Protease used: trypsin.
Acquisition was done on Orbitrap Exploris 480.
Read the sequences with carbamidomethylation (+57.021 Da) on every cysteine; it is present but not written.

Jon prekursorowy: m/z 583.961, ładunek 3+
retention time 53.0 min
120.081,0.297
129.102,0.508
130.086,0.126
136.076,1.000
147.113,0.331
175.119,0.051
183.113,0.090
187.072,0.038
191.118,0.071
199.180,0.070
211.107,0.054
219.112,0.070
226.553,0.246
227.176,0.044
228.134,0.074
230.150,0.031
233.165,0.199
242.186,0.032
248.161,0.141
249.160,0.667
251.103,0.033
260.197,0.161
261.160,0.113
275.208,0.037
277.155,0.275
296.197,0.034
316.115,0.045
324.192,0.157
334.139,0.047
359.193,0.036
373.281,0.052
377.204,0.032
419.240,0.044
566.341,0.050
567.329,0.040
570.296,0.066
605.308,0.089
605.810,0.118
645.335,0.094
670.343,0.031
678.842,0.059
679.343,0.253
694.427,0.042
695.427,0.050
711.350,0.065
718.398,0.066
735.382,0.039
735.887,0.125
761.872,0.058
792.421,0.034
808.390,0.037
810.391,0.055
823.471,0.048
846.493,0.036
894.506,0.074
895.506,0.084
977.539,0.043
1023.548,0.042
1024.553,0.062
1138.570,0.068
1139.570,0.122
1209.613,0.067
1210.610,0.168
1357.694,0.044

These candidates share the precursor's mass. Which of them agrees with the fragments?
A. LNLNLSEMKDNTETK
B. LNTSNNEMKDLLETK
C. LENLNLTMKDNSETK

B

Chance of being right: 99%
Peak annotations:
* 129.10 = y1-H2O
* 130.09 = y1-NH3
* 147.11 = y1
* 211.11 = b2-NH3
* 228.13 = b2
* 230.15 = y2-H2O
* 248.16 = y2
* 359.19 = y3-H2O
* 377.20 = y3
* 711.35 = y12++
* 718.40 = y6
* 761.87 = y13++
* 846.49 = y7
* 977.54 = y8